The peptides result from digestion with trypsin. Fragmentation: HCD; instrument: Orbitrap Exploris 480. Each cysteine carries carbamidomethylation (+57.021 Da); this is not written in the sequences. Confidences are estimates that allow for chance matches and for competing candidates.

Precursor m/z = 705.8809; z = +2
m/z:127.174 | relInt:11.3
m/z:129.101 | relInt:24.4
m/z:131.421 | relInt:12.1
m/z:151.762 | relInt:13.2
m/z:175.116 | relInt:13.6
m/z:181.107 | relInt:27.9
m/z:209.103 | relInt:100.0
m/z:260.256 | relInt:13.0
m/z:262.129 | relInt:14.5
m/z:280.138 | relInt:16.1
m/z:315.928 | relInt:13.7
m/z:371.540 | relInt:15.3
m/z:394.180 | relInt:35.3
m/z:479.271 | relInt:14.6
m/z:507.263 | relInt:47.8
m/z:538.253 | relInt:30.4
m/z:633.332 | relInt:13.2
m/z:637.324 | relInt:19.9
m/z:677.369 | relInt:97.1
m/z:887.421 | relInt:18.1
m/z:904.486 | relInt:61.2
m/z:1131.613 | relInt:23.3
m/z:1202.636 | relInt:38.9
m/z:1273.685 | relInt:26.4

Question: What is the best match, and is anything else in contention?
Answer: HAANIPAVVYGGNK (prob. 0.99)

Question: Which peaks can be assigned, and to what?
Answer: 538.253 (y5), 637.324 (y6 +V), 904.486 (y9 +PAV), 1131.613 (y11 +NI), 1202.636 (y12 +A), 1273.685 (y13 +A), 209.103 (b2 +HA), 280.138 (b3 +A), 394.180 (b4 +N), 507.263 (b5 +I), 129.101 (y1-H2O), 262.129 (b3-H2O), 181.107 (a2), 479.271 (a5)

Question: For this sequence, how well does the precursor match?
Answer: The expected m/z is 705.8781, making the error +4.0 ppm.

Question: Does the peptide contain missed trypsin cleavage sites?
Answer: None were missed.